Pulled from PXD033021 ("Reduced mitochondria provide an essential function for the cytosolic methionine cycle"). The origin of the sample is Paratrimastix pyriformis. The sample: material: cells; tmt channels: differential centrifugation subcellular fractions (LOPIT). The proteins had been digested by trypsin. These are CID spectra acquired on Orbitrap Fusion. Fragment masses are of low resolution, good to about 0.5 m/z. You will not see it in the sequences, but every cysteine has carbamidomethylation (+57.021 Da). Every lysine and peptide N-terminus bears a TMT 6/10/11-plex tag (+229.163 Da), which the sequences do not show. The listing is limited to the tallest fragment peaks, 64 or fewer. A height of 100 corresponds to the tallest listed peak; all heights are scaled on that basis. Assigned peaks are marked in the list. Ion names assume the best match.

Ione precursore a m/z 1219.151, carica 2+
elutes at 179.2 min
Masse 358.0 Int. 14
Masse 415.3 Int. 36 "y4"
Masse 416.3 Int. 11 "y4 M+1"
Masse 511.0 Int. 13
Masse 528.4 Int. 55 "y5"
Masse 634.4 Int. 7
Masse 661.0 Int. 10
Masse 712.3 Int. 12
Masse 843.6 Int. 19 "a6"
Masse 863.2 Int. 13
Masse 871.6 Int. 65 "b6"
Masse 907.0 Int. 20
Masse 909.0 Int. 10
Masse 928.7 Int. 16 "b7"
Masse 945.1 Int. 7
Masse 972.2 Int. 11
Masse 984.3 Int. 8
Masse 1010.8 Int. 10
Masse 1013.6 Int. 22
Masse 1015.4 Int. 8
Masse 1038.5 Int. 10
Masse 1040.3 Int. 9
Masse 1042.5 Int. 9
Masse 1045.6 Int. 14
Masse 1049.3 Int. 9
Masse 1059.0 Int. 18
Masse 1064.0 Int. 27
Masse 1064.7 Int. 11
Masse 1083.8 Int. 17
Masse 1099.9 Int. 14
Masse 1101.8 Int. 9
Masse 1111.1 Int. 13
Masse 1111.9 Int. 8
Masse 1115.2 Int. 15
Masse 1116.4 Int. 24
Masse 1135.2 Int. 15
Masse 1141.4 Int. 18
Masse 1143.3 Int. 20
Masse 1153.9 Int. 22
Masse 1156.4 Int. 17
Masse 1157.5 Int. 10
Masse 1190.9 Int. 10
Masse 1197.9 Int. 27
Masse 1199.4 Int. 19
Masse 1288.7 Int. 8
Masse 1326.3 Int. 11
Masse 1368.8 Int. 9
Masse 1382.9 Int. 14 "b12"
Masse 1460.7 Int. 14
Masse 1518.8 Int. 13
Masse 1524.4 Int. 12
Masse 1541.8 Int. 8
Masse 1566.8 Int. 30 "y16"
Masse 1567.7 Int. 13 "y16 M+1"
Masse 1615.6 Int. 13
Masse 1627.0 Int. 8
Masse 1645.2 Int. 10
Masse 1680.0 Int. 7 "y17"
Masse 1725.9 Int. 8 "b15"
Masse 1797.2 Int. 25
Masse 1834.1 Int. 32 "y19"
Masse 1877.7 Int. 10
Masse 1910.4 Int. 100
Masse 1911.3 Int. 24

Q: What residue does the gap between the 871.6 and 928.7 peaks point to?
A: They sit 57.1 apart, and that matches glycine (G) (residue mass 57.0).

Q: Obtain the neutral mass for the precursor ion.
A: In daltons, 2436.287, from (m/z − 1.00728) × 2.

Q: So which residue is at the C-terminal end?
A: Asparagine [N].

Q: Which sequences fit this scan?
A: FNIGPIGPSAQADLDAILGPQN [almost certain, 99%]

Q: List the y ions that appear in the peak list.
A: y4, y5, y16, y17 and y19.

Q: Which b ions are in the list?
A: b6, b7, b12 and b15.